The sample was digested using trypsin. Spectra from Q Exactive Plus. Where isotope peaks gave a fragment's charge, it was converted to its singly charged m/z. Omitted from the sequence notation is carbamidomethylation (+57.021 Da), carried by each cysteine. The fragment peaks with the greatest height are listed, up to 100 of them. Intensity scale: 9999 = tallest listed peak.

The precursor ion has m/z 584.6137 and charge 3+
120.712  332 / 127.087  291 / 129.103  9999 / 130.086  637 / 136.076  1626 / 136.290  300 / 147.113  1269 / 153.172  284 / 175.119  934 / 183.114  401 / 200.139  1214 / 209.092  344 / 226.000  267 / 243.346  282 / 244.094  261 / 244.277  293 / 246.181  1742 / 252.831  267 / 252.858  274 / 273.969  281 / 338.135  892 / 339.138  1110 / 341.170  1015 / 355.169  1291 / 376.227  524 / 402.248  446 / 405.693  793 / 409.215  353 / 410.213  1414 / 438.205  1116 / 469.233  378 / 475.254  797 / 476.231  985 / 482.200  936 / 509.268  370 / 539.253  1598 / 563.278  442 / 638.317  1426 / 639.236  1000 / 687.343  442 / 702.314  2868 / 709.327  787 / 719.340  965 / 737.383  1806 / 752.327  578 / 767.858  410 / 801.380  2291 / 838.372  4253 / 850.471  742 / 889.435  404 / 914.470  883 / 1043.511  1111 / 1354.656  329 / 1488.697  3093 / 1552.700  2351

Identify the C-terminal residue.
Lysine (K)

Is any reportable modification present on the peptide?
Yes, it is modified: oxidation on M14.

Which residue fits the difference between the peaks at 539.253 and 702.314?
Gap: 163.061 | Match: tyrosine (Y) | Residue mass: 163.063

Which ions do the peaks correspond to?
y1 +K 147.11 | y4 +GM(+15.99)S 438.21 | y5 +T 539.25 | y6 +Y 702.31 | y7 +V 801.38 | y8 +L 914.47 | y9 +E 1043.51 | y13++ 719.34 | y14 +D 1552.70 | b2 +AK 200.14 | b7 709.33 | b7++ 355.17 | b8 +E 838.37 | b9++ +L 476.23 | y1-H2O 129.10 | y1-NH3 130.09 | y5-CH4SO 475.25 | y6-CH4SO 638.32 | y7-CH4SO 737.38 | y8-CH4SO 850.47 | y13-CH4SO++ 687.34 | y14-CH4SO 1488.70 | y14-H2O++ 767.86 | b2-NH3 183.11 | int LVY 376.23 | imm Y 136.08

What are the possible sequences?
AKDAEGHELVYTGM(+15.99)SK - 99%

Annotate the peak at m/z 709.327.
m/z 709.327 is due to b7, that is, the first 7 residues (AKDAEGH), charge 1+.

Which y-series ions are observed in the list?
y1, y4, y5, y6, y7, y8, y9, y13 and y14.